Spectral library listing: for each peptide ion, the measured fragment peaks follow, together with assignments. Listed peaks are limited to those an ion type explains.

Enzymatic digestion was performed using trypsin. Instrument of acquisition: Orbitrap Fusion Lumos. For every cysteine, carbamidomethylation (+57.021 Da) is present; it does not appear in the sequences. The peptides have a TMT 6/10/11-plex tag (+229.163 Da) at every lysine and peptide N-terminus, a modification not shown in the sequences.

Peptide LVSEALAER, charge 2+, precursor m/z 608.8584
{102.0547, 4} (Imm-E),{158.0919, 6} (y1-NH3),{173.0913, 6} (EA-CO internal),{175.1181, 89} (y1),{185.1276, 7} (AL internal),{201.0860, 9} (EA internal),{230.1696, 100} (tag ion),{287.1341, 15} (y2-NH3)
{315.2586, 30} (a1),{343.2534, 65} (b1),{375.1968, 8} (y3),{414.3268, 8} (a2),{442.3216, 26} (b2),{471.2558, 9} (y4-NH3),{529.3532, 14} (b3),{542.2890, 8} (y5-NH3)
{559.3188, 30} (y5),{599.8519, 10} (precursor-H2O++),{630.4014, 9} (a4),{658.3969, 66} (b4),{701.4388, 7} (a5),{729.4329, 96} (b5),{775.3937, 38} (y7),{842.5182, 34} (b6)
{874.4612, 57} (y8),{913.5543, 34} (b7),{1042.5928, 17} (b8)
Est. probability: 99%